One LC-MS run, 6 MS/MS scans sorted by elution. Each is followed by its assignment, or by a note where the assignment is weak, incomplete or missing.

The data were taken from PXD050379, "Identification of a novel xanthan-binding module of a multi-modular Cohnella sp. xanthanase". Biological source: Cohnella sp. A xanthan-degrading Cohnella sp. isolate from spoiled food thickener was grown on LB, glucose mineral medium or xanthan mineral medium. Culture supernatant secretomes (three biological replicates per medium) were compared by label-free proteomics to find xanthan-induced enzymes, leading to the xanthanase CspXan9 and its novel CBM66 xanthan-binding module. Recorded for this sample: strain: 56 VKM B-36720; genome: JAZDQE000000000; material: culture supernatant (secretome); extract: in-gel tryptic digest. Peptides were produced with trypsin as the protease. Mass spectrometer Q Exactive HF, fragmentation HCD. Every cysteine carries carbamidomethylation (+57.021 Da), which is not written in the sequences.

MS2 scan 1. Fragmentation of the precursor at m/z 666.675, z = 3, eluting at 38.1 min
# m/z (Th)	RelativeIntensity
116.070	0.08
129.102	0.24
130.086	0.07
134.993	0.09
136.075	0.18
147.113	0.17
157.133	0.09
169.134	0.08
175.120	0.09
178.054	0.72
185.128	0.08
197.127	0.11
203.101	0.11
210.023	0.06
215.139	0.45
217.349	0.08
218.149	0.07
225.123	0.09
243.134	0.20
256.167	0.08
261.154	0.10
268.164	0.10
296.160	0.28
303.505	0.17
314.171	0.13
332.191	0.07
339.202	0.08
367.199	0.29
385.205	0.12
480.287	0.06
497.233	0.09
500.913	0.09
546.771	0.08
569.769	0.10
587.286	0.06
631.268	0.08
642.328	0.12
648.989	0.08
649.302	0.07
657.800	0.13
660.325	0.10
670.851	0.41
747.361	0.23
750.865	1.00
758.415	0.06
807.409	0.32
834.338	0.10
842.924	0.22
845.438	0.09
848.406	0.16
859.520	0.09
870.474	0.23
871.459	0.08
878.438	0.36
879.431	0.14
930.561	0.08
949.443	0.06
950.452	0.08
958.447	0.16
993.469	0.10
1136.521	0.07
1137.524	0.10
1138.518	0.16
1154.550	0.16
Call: ELAAICGGGGGGKPELAQAGGK
How sure: about even, 60%
Could also be: EIAAICGGGGGGKPELAQAGGK (less likely, 30%)
Assigned peaks (top candidate):
750.865 y17++
215.139 a2
670.851 y16++
878.438 y20++
807.409 y18++
367.199 b4-H2O
296.160 b3-H2O
129.102 y1-H2O
870.474 y9
842.924 y19++
243.134 b2
147.113 y1
314.171 b3
642.328 y15++
385.205 b4
261.154 y3
157.133 internal LA-CO
225.123 b2-H2O
185.128 internal LA
256.167 internal LAA
130.086 y1-NH3
332.191 y4
480.287 b5-H2O

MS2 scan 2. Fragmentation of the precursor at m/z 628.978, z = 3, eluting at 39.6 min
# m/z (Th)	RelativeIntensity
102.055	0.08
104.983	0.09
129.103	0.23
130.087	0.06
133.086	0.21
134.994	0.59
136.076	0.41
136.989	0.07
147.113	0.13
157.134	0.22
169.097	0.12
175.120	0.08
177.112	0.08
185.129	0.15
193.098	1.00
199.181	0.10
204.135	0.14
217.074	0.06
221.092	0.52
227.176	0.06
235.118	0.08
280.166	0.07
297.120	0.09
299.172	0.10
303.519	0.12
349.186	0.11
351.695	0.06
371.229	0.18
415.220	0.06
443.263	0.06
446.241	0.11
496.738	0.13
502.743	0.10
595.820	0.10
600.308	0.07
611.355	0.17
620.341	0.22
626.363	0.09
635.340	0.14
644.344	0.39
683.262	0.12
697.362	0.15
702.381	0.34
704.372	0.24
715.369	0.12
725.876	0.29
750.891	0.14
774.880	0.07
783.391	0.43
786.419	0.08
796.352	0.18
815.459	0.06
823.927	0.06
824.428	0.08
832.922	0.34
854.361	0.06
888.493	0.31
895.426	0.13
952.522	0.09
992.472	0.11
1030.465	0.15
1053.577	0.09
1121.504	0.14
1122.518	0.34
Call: GYVDYPHTHLPSNSLGK
How sure: almost certain, 99%
Calculated monoisotopic mass: 1883.9166 Da | Intensity explained: 47% | Cleavages seen: 11 of 16 | Protein: 33 kDa chaperonin (hslO, A0ABT6TR77) | Location: 88-104 | Order taken from the database: G1-Y2, P11-L15
Assigned peaks:
193.098 a2
221.092 b2
783.391 y14++
136.076 imm Y
644.344 y12++
702.381 y7
832.922 y15++
725.876 y13++
129.103 y1-H2O
635.340 y12-H2O++
204.135 y2
147.113 y1
595.820 y11++
1053.577 y10
952.522 y9
235.118 internal PH
824.428 y15-H2O++ 13C
774.880 y14-NH3++
351.695 y7++
130.087 y1-NH3
815.459 y8
823.927 y15-H2O++

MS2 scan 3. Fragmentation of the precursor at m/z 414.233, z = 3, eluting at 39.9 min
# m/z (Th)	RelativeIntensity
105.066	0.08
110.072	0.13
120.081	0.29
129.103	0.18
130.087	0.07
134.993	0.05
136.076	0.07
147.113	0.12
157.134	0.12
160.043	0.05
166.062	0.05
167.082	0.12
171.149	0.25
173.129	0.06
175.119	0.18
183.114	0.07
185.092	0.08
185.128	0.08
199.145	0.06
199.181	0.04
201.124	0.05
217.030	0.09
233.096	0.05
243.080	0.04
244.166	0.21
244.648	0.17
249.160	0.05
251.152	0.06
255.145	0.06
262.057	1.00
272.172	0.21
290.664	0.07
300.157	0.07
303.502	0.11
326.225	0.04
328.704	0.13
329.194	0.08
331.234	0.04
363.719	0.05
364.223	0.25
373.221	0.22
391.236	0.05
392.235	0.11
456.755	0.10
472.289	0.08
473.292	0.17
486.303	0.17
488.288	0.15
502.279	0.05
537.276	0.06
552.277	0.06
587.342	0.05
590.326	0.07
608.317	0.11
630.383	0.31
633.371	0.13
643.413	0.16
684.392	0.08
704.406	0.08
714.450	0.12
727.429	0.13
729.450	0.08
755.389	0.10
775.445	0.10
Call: SQIHAAFITPR
How sure: almost certain, 99%
Calculated monoisotopic mass: 1239.6724 Da | Intensity explained: 25% | Cleavages seen: 8 of 10 | Protein: DUF4962 domain-containing protein (KB449_22400, A0ABT6TLW3) | Location: 727-737 | Order taken from the database: S1-I3
Assigned peaks:
120.081 imm F
373.221 y3
272.172 y2
175.119 y1
486.303 y4
633.371 y5
110.072 imm H
608.317 b6
755.389 b7
456.755 y8++
775.445 y7
704.406 y6
537.276 b5
255.145 y2-NH3

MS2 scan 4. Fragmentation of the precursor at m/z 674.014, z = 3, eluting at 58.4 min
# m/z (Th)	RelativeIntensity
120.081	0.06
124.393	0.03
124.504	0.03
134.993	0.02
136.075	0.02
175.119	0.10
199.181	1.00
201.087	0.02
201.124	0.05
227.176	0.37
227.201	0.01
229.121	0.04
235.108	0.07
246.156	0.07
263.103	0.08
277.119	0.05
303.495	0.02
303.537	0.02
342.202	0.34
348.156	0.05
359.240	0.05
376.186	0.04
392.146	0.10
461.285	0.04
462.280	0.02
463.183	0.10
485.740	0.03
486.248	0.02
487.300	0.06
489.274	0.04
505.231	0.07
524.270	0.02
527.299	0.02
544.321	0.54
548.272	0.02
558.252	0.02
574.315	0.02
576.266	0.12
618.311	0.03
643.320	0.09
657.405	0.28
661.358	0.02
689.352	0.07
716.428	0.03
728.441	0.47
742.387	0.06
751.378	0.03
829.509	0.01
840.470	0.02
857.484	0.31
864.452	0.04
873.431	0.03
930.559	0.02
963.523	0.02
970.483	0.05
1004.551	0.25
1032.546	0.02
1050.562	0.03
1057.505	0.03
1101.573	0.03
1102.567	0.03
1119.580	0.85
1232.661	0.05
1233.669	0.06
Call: DLSGLHQIVSPMVGTFYR
How sure: highly likely, 90%
Calculated monoisotopic mass: 2019.0248 Da | Intensity explained: 13% | Cleavages seen: 10 of 17 | Protein: Biotin carboxyl carrier protein of acetyl-CoA carboxylase (accB, A0ABT6THP1) | Location: 76-93 | Order taken from the database: D1-L2, S3-L5, H6-Q7, G14-Y17
Assigned peaks:
175.119 y1
643.320 y5
689.352 b13++
120.081 imm F
742.387 y6
201.124 a2
970.483 y8
376.186 b7++
229.121 b2
864.452 b8
751.378 b7
1057.505 y9
485.740 y8++
1050.562 b10
873.431 y7
136.075 imm Y
1032.546 b10-H2O
574.315 b11++
963.523 b9
486.248 b5

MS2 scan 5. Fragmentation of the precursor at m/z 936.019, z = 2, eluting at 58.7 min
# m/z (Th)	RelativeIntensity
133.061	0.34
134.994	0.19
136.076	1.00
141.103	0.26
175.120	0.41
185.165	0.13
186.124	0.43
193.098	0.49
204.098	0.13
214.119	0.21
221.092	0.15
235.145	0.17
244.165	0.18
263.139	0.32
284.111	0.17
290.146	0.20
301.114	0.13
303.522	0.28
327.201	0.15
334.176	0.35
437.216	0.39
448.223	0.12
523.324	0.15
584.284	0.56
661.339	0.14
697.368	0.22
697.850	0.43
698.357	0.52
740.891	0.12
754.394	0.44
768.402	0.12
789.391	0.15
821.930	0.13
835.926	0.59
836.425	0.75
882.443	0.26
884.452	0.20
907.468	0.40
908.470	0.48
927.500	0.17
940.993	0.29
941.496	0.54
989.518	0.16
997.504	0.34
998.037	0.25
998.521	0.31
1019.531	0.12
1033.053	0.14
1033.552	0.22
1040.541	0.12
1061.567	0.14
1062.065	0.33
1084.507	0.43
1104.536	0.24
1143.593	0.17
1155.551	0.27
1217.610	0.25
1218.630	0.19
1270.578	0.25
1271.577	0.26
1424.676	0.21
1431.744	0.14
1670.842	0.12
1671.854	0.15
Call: VLGGLTLLDTVQGGVGM(ox)PK
How sure: highly likely, 90%
Calculated monoisotopic mass: 1870.0234 Da | Intensity explained: 12% | Cleavages seen: 9 of 18 | Protein: Ribonucleoside-diphosphate reductase subunit beta (nrdF, A0ABT6TIY1) | Location: 57-75 | Order taken from the database: V1-G4, T6-L7, T10-V11, G13-V15, G16-M17, P18-K19
Assigned peaks:
1217.610 y12
1104.536 y11
244.165 y2
927.500 prec-NH3++
989.518 y10
789.391 y8
327.201 b4
523.324 b6-H2O
661.339 y7
1431.744 y14
185.165 a2
1040.541 y11-CH4SO
448.223 y4

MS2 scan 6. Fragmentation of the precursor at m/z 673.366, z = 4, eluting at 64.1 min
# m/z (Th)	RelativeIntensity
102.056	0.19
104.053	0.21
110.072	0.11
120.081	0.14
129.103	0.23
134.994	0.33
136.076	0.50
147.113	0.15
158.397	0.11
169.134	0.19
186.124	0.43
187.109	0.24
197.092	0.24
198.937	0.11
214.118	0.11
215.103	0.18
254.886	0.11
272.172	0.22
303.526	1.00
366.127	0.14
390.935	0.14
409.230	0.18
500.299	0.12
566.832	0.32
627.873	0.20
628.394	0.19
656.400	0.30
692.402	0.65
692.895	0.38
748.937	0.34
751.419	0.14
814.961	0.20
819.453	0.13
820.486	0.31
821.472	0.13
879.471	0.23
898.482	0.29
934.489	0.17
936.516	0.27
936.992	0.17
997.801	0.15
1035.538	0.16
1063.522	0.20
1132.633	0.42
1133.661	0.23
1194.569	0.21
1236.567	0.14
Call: KLDVISYDEMLELAHLGAAVLHPR
How sure: highly likely, 90%
Calculated monoisotopic mass: 2689.4262 Da | Intensity explained: 37% | Cleavages seen: 11 of 23 | Protein: Aspartokinase (KB449_10255, A0ABT6TFK0) | Location: 191-214 | Order taken from the database: K1-S6, L13-L16, G17-A19, V20-L21, P23-R24
Assigned peaks:
692.402 y13++
136.076 imm Y
748.937 y14++
820.486 y8
656.400 b6
272.172 y2
1194.569 b10
104.053 imm M
1063.522 b9
627.873 y12++
102.056 imm E
409.230 y3
934.489 b8
1035.538 b19++
366.127 internal SYD
819.453 b7
110.072 imm H